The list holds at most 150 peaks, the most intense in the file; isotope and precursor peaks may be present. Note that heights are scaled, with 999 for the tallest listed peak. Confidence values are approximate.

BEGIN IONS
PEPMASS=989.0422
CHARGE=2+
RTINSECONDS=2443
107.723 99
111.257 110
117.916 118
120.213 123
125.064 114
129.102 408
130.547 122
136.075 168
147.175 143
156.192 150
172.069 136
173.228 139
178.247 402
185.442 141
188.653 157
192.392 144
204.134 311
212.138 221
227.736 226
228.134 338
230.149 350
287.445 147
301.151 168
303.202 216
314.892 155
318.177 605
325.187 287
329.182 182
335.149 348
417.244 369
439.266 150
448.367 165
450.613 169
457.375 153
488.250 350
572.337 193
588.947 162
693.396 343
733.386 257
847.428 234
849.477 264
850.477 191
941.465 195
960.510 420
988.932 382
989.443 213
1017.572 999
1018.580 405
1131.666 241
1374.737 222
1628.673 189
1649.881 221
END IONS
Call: LNTKFENLPAGVYIVNGK (secure, 99%)
Formula: C91H145N23O26
Calculated monoisotopic mass: 1976.0731 Da
Share of listed intensity explained: 55%
Bond coverage: 10 of 17
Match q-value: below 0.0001
Measured neutral mass: 1976.070 Da
Residues the ladder does not order: L1-N2, K4-E6, P9-A10, G11-V12, Y13-I14, G17-K18
Ions assigned:
y(2) +GK: 204.134
y(3) +N: 318.177
y(4) +V: 417.244
y(6) +YI: 693.396
y(8) +GV: 849.477
y(10) +PA: 1017.572
b(2) +LN: 228.134
b(3) +T: 329.182
b(6) +KFE: 733.386
b(7) +N: 847.428
b(8) +L: 960.510
y(1)-H2O: 129.102
y(3)-NH3: 301.151
b(4)-H2O: 439.266
int TK-H2O: 212.138
int TK: 230.149
int NLP: 325.187
int PAGVY: 488.250
Imm-Y: 136.075
y(8) isotope: 850.477
y(10) isotope: 1018.580

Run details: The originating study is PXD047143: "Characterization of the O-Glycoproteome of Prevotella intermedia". The sample was sourced from Prevotella intermedia ATCC 25611 = DSM 20706. The sample: strain: ATCC 25611. Enzyme: trypsin. MS/MS acquired on Orbitrap Fusion Lumos.